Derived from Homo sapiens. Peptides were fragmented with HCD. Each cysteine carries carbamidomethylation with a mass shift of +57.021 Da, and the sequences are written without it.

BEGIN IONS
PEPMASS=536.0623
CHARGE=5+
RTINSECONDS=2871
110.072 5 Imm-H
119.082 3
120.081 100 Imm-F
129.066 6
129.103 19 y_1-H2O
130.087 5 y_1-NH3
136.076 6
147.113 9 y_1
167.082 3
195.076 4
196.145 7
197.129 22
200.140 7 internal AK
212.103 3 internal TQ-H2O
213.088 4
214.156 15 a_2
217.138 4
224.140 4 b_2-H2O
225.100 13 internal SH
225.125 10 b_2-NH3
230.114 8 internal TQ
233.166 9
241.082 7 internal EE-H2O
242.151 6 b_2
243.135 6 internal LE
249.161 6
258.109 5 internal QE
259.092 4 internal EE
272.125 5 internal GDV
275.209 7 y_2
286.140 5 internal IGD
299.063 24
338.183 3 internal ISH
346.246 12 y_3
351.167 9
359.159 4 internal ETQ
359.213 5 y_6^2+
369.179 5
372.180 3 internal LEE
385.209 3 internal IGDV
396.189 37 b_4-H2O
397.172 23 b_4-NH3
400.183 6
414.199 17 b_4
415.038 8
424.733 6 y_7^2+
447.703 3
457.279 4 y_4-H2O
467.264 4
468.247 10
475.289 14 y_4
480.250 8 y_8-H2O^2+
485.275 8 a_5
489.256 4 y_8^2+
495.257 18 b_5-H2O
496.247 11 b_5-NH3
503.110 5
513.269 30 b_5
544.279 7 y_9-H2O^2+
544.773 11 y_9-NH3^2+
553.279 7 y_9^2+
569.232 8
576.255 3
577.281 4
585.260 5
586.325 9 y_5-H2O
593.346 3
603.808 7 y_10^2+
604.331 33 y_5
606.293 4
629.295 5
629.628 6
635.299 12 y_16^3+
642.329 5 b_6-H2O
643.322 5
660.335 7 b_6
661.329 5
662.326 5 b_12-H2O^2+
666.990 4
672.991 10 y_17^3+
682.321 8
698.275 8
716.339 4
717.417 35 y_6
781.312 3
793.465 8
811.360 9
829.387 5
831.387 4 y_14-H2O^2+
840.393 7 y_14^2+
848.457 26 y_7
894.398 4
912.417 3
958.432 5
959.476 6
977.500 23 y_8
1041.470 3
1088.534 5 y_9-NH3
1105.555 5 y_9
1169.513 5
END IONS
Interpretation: QIGDVFISHSQEETQEMLEEAKK
Estimated confidence: 99%
Alternative assignments: none
Chemical formula: C114H182N30O42S
Theoretical neutral mass: 2675.2749 Da
Precursor mass error: +0.1 ppm
Backbone bonds with an ion: 16 of 22
Protein: Prefoldin subunit 4 (PFDN4, Q9NQP4)
Residues: 70-92
Organism: Homo sapiens